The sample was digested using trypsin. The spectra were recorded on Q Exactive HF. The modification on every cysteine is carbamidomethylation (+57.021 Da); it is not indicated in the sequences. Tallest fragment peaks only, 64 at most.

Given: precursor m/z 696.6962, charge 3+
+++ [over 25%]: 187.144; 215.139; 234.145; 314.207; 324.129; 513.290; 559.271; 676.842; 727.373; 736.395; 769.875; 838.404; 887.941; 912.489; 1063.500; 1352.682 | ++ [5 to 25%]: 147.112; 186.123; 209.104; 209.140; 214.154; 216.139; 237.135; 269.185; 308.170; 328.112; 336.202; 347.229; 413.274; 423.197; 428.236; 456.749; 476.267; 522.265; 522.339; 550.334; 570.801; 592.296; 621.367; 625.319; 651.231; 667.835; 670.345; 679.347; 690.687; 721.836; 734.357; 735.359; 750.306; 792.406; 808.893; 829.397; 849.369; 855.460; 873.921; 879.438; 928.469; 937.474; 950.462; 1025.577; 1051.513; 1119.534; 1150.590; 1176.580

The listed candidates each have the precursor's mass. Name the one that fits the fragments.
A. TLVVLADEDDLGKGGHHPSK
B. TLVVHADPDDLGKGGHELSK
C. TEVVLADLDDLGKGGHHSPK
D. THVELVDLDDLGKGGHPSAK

The answer is TLVVHADPDDLGKGGHELSK, option B. Number of matched b and y ions: 9 for A, 28 for B, 2 for C and 2 for D.

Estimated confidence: 0.99
Annotation: 147.112 y(1) | 186.123 GK internal | 187.144 a(2) | 209.104 HA internal | 209.140 VH-CO internal | 215.139 b(2) | 234.145 y(2) | 237.135 VH internal | 308.170 VHA internal | 314.207 b(3) | 324.129 HAD internal | 328.112 DPD internal | 336.202 VVH internal | 347.229 y(3) | 413.274 b(4) | 423.197 VHAD internal | 428.236 y(8)²⁺ | 456.749 y(9)²⁺ | 476.267 y(4) | 513.290 y(10)²⁺ | 522.339 a(5) | 550.334 b(5) | 570.801 y(11)²⁺ | 592.296 y(17)³⁺ | 621.367 b(6) | 625.319 y(18)³⁺ | 667.835 y(13)-H2O²⁺ | 670.345 y(6) | 676.842 y(13)²⁺ | 690.687 precursor-H2O³⁺ | 727.373 y(7) | 734.357 y(14)²⁺ | 736.395 b(7) | 769.875 y(15)²⁺ | 829.397 y(16)-H2O²⁺ | 838.404 y(16)²⁺ | 855.460 y(8) | 887.941 y(17)²⁺ | 912.489 y(9) | 928.469 y(18)-H2O²⁺ | 937.474 y(18)²⁺ | 1025.577 y(10) | 1063.500 b(10) | 1176.580 b(11) | 1352.682 y(13)